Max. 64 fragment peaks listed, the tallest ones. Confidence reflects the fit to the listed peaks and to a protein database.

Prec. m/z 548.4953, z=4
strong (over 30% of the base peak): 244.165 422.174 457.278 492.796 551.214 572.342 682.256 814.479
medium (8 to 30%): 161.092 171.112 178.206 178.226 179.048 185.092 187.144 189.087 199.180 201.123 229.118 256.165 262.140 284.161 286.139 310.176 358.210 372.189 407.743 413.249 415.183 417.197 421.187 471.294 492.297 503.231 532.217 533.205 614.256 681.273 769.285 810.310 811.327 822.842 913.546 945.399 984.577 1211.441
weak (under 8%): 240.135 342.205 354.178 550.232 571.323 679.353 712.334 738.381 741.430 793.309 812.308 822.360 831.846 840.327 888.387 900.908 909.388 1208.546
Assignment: STIDLAK(+114.04)HPC(+57.02)NASMEC(+57.02)DK - 99%
Mods: a diglycine remnant of ubiquitin on K7, carbamidomethylation on C10 and carbamidomethylation on C16
Calculated mass: 2189.9504 Da
Matched intensity: 28%
Cleavages seen: 10 of 17
Organism: Homo sapiens
Peak assignments: a2 (161.092); b2 (189.087); y2 (262.140); b3-18 (284.161); internal IDL (342.205); b4 (417.197); y3 (422.174); y4-18 (533.205); y4 (551.214); y5 (682.256); y6 (769.285); y13-17(2+) (822.842); y7 (840.327); y15(2+) (945.399); y10 (1211.441)

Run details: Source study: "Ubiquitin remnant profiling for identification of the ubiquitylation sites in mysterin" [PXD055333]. Species of origin: Homo sapiens. Experimental condition: strain: HEK293T; material: cells; genotype: mysterin RING finger and RZ finger mutant (H4014N/H4509A) overexpression; extract: K-ε-GG ubiquitin remnant peptide enrichment. The proteins were cleaved with trypsin. Tandem mass spectra were obtained on Orbitrap Fusion Lumos by means of HCD fragmentation.